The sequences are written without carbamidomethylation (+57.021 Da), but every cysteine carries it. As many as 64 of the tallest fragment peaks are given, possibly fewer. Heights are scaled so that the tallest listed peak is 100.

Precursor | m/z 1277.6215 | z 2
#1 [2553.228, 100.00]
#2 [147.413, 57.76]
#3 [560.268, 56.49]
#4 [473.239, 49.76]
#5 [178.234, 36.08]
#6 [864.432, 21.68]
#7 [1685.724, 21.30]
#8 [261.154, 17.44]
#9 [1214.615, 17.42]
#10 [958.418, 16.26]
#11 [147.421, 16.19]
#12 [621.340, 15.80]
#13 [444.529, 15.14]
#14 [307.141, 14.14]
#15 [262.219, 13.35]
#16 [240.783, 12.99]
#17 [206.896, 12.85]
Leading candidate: DLLAAHQDGTEPIQTIQYSPDNK (60%)
Fragment assignments: {"261.154": "y2", "473.239": "y4", "560.268": "y5", "621.340": "b6", "864.432": "b8"}

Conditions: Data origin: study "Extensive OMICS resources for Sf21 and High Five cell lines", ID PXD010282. Organisms in this study: Spodoptera frugiperda and Trichoplusia ni. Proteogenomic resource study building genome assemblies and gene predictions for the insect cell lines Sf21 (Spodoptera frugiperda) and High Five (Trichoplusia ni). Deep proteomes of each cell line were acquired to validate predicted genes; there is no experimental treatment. Experimental condition: strain: High Five; material: cells; extract: tryptic peptides, high pH reversed-phase prefractionated; method: MaxQuant Andromeda peak list, HCD FTMS. The peptides come from proteins digested with trypsin. Multiply charged fragments may be listed at their singly charged m/z, since the data were charge-deconvoluted.